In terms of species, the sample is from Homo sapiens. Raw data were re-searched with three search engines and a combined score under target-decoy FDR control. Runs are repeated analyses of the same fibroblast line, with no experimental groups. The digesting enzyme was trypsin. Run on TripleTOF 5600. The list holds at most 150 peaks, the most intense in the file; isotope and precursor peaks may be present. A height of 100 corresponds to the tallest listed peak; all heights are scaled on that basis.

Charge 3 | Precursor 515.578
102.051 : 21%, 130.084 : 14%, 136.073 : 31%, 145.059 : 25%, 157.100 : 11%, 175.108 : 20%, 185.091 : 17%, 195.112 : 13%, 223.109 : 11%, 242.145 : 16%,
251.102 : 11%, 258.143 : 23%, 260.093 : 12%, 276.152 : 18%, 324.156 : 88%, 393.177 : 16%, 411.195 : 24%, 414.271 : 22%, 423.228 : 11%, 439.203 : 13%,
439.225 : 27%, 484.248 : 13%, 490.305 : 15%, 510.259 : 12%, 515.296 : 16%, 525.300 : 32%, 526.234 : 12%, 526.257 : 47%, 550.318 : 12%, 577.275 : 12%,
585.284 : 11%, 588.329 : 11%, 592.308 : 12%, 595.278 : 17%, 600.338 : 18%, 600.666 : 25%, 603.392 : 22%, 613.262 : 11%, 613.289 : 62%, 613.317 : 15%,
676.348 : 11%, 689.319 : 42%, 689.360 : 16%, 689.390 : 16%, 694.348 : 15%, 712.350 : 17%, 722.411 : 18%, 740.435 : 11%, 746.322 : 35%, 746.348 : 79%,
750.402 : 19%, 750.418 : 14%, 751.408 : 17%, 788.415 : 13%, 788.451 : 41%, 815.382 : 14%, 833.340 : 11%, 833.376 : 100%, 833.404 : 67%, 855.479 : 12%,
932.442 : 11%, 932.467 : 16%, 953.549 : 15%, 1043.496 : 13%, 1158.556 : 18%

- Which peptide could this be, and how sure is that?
  TTSPPEVSGYSYEK - 99%

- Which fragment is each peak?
  276.152 -> y2; 439.225 -> y3; 526.257 -> y4; 689.319 -> y5; 746.348 -> y6; 833.376 -> y7; 932.442 -> y8; 1158.556 -> y10; 484.248 -> b5; 613.289 -> b6; 712.350 -> b7; 130.084 -> y1-17; 258.143 -> y2-18; 1043.496 -> y9-18; 185.091 -> b2-18; 595.278 -> b6-18; 694.348 -> b7-18; 175.108 -> a2; 324.156 -> PPE internal; 423.228 -> PPEV internal; 510.259 -> PPEVS internal; 136.073 -> imm. Y

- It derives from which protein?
  Microtubule-associated protein 1B (MAP1B, P46821), residues 1963 to 1976.

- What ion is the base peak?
  The peak at m/z 833.376 is assigned to y7, which represents the last 7 residues (SGYSYEK), charge 1+.

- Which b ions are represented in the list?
  b5, b6 and b7.